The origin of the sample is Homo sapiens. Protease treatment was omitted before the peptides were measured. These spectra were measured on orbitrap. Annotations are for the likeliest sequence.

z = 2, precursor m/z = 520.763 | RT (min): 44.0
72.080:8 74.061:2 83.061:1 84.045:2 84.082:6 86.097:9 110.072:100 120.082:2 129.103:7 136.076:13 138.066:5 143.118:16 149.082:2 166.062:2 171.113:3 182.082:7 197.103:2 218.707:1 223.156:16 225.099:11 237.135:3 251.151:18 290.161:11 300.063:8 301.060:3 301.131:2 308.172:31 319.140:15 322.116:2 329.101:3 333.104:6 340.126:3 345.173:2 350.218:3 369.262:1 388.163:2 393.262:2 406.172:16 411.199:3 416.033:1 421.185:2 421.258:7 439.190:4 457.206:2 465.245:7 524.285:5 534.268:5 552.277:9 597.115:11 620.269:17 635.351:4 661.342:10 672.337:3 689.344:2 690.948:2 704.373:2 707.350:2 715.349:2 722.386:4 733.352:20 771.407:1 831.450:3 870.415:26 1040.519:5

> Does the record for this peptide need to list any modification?
No, none to report.

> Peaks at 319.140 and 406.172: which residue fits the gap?
That is a gap of 87.032, so it matches serine (S) (residue mass 87.032).

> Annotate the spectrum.
H immonium = 110.072, b3 = 308.172, y7 = 870.415, y6 = 733.352, internal HL = 251.151, y5 = 620.269, y3 = 406.172, a2 = 143.118, internal HL-CO = 223.156, y2 = 319.140, Y immonium = 136.076, internal SH = 225.099, b3-H2O = 290.161, L/I immonium = 86.097, V immonium = 72.080, b4 = 421.258, y1 = 182.082, internal HLVD = 465.245, precursor = 1040.519, b6 = 635.351, b7 = 722.386, b2 = 171.113, internal DSH = 340.126, internal VH = 237.135, internal VHL = 350.218, internal SH-CO = 197.103, internal DSH-H2O = 322.116, b7-H2O = 704.373, y3-H2O = 388.163, y6-H2O = 715.349, a4 = 393.262, y2-H2O = 301.131

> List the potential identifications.
  AVHLVDSHY (confidence 0.99)